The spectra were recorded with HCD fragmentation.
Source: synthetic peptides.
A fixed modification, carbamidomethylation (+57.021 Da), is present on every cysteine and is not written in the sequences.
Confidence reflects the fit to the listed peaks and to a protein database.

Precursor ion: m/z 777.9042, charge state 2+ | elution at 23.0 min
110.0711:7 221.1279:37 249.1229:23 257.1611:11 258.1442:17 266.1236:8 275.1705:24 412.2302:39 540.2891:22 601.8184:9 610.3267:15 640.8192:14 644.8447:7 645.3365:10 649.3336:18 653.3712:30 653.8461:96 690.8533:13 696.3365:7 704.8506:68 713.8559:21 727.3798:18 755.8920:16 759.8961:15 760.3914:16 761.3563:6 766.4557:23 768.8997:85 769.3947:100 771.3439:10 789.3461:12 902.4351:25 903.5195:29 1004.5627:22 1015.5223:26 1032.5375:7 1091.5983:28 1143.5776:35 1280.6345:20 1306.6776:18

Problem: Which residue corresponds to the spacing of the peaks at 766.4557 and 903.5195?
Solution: The gap comes to 137.0638. The residue that fits is histidine (H), residue mass 137.0589.

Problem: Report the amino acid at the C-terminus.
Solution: Lysine, K.

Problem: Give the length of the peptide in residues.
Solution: 13 residues in total.

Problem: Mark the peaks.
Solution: 275.1705 y2, 412.2302 y3, 540.2891 y4, 653.3712 y5, 766.4557 y6, 903.5195 y7, 1004.5627 y8, 1091.5983 y9, 610.3267 y10^2, 1306.6776 y11, 653.8461 y11^2, 727.3798 y12^2, 249.1229 b2, 789.3461 b7, 902.4351 b8, 1015.5223 b9, 1143.5776 b10, 1280.6345 b11, 640.8192 b11^2, 704.8506 b12^2, 257.1611 y2-H2O, 258.1442 y2-NH3, 601.8184 y10-NH3^2, 644.8447 y11-H2O^2, 645.3365 y11-NH3^2, 771.3439 b7-H2O, 696.3365 b12-NH3^2, 221.1279 a2, 761.3563 a7, 768.8997 precursor-H2O^2, 769.3947 precursor-NH3^2, 266.1236 internal-QH, 110.0711 Imm-H

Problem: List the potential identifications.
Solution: TFSQSTHLLQHQK [99%]

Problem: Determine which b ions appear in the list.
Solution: b2, b7, b8, b9, b10, b11 and b12.